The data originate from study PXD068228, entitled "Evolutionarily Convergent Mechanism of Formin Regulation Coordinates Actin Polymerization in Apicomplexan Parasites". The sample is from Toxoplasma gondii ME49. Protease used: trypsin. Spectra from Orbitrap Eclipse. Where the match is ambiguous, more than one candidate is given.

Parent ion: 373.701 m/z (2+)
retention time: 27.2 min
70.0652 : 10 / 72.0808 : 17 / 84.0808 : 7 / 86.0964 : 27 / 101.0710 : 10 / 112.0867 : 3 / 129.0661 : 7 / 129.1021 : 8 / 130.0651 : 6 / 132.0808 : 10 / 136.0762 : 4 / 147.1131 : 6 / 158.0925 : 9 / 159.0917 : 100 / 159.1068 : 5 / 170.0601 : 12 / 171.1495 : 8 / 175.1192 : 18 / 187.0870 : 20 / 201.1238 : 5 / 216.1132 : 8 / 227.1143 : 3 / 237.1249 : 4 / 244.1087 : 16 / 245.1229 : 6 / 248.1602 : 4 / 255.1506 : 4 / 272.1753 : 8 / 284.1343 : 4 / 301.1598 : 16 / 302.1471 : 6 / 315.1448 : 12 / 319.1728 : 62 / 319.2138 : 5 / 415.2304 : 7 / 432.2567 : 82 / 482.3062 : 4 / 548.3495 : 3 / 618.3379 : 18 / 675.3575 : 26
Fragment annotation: 159.0917 is immonium W, 432.2567 is y4, 319.1728 is y3, 86.0964 is immonium L/I, 675.3575 is y6, 175.1192 is y1, 618.3379 is y5, 301.1598 is y3-H2O, 244.1087 is internal-GW, 315.1448 is b3, 101.0710 is a2, 158.0925 is y1-NH3, 216.1132 is internal-GW-CO, 129.0661 is b2, 415.2304 is y4-NH3, 302.1471 is y3-NH3, 245.1229 is y2-NH3, 112.0867 is immonium R-NH3
First choice: AGWLGSR
Conf.: 0.99
PTMs: none | Monoisotopic mass: 745.3871 Da | Cleavages seen: 5 of 6 | Order not shown by the fragments: G5-S6